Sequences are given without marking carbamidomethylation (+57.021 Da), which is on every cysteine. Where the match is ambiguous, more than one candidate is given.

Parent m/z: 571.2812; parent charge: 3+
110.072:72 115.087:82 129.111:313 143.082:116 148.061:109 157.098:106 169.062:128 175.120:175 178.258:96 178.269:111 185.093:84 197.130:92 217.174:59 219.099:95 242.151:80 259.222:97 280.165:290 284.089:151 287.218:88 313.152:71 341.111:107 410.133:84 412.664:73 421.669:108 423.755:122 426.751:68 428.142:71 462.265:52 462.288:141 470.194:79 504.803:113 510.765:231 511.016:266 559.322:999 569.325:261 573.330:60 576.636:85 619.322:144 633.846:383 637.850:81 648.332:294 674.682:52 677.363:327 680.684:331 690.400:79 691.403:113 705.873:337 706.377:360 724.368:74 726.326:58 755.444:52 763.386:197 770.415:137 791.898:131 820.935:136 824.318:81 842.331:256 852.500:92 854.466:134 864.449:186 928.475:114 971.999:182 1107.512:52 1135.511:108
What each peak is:
175.120 → y1
462.265 → y4
559.322 → y5
280.165 → y5(2+)
755.444 → y7
852.500 → y8
426.751 → y8(2+)
504.803 → y9(2+)
569.325 → y10(2+)
633.846 → y11(2+)
677.363 → y12(2+)
705.873 → y13(2+)
763.386 → y14(2+)
791.898 → y15(2+)
169.062 → b2-H2O
284.089 → b3-H2O
341.111 → b4-H2O
428.142 → b5-H2O
842.331 → b8-H2O
421.669 → b8-H2O(2+)
470.194 → b9-H2O(2+)
1135.511 → b11-H2O
157.098 → PS-CO internal
185.093 → PS internal
197.130 → PV internal
706.377 → y13(2+) 13C
Candidates:
- EGDGSEERPPVPSSIR	99%
PTMs: none
Calculated mass: 1710.8173 Da
Intensity explained: 52%
Backbone bonds with an ion: 12 of 15
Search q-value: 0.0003
Source protein: Probable transcriptional regulator protein, AraC family (RHE_CH02946, Q2K623)
Organism: Rhizobium etli
Measured neutral mass: 1710.822 Da
Residues the ladder does not order: P10-V11, S13-I15

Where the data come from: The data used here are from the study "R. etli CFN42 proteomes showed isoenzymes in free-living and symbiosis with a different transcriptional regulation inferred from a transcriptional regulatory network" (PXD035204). Material from Rhizobium etli CFN 42 was analysed. Experimental condition: strain: CFN42; material: bacteroids from root nodules; setting: symbiosis with Phaseolus vulgaris; time: 18 days post-inoculation. The digestion used trypsin. Setup: LTQ, HCD.